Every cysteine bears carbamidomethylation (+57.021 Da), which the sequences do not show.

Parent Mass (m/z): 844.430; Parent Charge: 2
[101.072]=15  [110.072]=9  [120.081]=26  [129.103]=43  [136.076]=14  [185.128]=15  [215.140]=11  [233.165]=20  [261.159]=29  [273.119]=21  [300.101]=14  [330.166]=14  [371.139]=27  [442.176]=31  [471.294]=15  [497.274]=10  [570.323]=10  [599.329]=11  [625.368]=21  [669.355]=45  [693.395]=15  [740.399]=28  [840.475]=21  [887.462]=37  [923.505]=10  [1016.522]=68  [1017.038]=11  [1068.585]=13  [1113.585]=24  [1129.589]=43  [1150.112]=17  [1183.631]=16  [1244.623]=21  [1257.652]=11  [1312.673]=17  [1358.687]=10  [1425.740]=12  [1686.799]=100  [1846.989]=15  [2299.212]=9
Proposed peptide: SLETQLEFADQQLR(+10) (99%)
Modifications: a heavy SILAC label on R14
Chemical formula: C66[13C]6H116N16[15N]4O26
Calculated mass: 1686.8452 Da
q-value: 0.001
Order not fixed by the main ion series: S1-E3, L6-E7, D10-L13
Ions assigned: 669.355: y(5); 1129.589: y(9); 887.462: y(7); 740.399: y(6); 120.081: F immonium; 101.072: Q immonium; 185.128: y(1); 330.166: b(3); 1257.652: y(10); 1358.687: y(11)

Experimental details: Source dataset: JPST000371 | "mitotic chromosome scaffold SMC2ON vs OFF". Species: Gallus gallus. Mitotic chromosome scaffolds isolated from SILAC-labelled cells with SMC2 on or off, mixed, digested and analysed by LC-MS/MS with HCD on an LTQ Orbitrap Velos. Sample details: material: mitotic chromosome scaffold; silac mix: SMC2 on versus SMC2 off. Proteins were proteolysed with trypsin. Note that the instrument was LTQ Orbitrap Velos.